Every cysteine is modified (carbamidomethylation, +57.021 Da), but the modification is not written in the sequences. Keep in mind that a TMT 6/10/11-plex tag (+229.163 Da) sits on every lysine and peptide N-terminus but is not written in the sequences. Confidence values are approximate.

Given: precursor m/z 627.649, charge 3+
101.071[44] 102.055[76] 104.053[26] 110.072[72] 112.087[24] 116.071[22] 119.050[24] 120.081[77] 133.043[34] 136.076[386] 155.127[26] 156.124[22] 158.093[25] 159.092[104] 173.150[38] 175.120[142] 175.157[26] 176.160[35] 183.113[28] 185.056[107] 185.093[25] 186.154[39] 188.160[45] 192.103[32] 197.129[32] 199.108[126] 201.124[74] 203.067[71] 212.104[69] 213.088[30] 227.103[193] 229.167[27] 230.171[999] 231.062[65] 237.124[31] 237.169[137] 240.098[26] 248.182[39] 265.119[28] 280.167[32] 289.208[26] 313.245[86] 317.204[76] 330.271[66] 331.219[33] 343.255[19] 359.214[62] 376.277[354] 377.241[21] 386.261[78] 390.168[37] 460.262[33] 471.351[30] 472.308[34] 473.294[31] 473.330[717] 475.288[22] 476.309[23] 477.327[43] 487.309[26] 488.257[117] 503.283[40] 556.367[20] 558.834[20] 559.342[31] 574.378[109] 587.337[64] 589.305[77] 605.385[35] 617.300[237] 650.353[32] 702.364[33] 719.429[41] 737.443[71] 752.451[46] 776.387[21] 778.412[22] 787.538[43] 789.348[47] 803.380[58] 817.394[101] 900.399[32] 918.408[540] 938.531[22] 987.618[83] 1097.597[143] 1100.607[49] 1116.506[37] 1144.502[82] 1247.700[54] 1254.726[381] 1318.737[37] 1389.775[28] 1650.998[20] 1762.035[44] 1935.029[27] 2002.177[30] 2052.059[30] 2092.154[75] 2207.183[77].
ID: EEEWDPEYTPK [0.99]
Molecular formula: C80[13C]8H127N15[15N]2O28
Theoretical neutral mass: 1879.9246 Da
Intensity explained: 52%
Backbone bonds with an ion: 9 of 10
Order not fixed by the main ion series: P6-E7
Ions assigned:
376.28,y1
473.33,y2
237.17,y2++
574.38,y3
737.44,y4
359.21,b1
488.26,b2
617.30,b3
803.38,b4
918.41,b5
1144.50,b7
556.37,y3-H2O
719.43,y4-H2O
900.40,b5-H2O
331.22,a1
460.26,a2
589.31,a3
1116.51,a7
390.17,internal PEY
102.06,immonium E
136.08,immonium Y
159.09,immonium W
230.17,whole tag

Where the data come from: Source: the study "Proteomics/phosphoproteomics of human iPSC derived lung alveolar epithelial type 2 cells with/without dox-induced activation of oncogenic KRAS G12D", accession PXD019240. Sample origin: Homo sapiens. Recorded for this sample: strain: iPSC line with NKX2-1 GFP and SFTPC tdTomato reporters; material: iPSC-derived alveolar epithelial type 2 cells; genotype: doxycycline-inducible KRAS G12D in AAVS1; extract: whole proteome; tmt mix: doxycycline vs vehicle. Digestion of the proteins employed trypsin. Spectra were acquired on Q Exactive HF-X. Fragment m/z values are singly charged equivalents where a charge could be assigned, and as recorded otherwise.